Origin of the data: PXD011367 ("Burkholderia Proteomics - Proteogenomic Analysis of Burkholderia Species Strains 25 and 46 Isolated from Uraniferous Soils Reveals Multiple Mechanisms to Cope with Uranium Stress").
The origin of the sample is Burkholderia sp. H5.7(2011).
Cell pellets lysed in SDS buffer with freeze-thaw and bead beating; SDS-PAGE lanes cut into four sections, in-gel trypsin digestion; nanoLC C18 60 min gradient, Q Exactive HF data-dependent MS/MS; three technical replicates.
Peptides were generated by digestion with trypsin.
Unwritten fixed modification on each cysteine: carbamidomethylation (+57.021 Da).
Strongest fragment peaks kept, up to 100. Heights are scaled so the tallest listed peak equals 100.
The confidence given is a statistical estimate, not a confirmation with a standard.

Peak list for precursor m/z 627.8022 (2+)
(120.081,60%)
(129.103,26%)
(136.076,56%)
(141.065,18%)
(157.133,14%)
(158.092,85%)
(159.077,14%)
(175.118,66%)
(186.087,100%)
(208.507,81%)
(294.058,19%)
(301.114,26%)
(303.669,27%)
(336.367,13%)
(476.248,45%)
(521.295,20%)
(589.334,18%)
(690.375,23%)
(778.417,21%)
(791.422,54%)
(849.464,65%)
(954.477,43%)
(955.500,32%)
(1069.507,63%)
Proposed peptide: NADYTTIVSDR
Confidence: very high, 99%
Precursor error: +0.8 ppm | Matched intensity: 59% | Precursor neutral mass: 1253.590 Da | Order taken from the database: N1-A2, V8-D10
Fragment ions: 175.118 is y1+; 476.248 is y4+; 589.334 is y5+; 690.375 is y6+; 791.422 is y7+; 954.477 is y8+; 1069.507 is y9+; 186.087 is b2+; 301.114 is b3+; 158.092 is a2+; 136.076 is immonium Y